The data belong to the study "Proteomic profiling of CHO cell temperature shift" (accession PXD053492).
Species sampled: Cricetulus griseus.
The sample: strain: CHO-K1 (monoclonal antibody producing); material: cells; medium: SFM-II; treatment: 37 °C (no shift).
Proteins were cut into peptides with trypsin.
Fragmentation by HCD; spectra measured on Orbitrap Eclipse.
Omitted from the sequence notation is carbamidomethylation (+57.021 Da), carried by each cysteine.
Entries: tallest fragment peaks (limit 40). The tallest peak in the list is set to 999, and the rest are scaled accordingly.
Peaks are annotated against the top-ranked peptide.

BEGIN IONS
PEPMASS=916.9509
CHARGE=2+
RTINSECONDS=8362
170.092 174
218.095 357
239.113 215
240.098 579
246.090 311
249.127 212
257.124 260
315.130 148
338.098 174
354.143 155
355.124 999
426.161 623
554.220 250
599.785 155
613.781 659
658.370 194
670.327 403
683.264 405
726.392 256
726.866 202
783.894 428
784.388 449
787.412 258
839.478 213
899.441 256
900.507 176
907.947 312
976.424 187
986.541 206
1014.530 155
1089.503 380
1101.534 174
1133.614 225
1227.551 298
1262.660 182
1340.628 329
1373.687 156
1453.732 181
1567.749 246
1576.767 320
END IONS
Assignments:
249.127 → y2
726.392 → y6
839.478 → y7
986.541 → y8
1133.614 → y9
1262.660 → y10
1576.767 → y13
257.124 → b2
1373.687 → y11-NH3
239.113 → b2-H2O
240.098 → b2-NH3
354.143 → b3-H2O
355.124 → b3-NH3
426.161 → b4-NH3
554.220 → b5-NH3
683.264 → b6-NH3
976.424 → b8-H2O
1089.503 → b9-H2O
1227.551 → b10-NH3
613.781 → b10-H2O^2
1340.628 → b11-NH3
670.327 → b11-H2O^2
1453.732 → b12-NH3
726.866 → b12-H2O^2
1567.749 → b13-NH3
783.894 → b13-H2O^2
784.388 → b13-NH3^2
907.947 → prec-H2O^2
218.095 → internal NM-CO
246.090 → internal NM
315.130 → internal QDA
First choice: QQDAQEFFLHLINMV (confidence 0.99)
Mods: none
Formula: C83H125N21O24S
Monoisotopic mass: 1831.8927 Da
Precursor error: -3.0 ppm
Matched intensity: 86%
Bonds covered: 7 of 14
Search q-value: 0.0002
Protein match: Ubiquitin carboxyl-terminal hydrolase (Usp5, A0A8C2QCW6)
Position in protein: 433-447
Protein's organism: Cricetulus griseus
Order not fixed by the main ion series: D3-Q5, H10-N13, M14-V15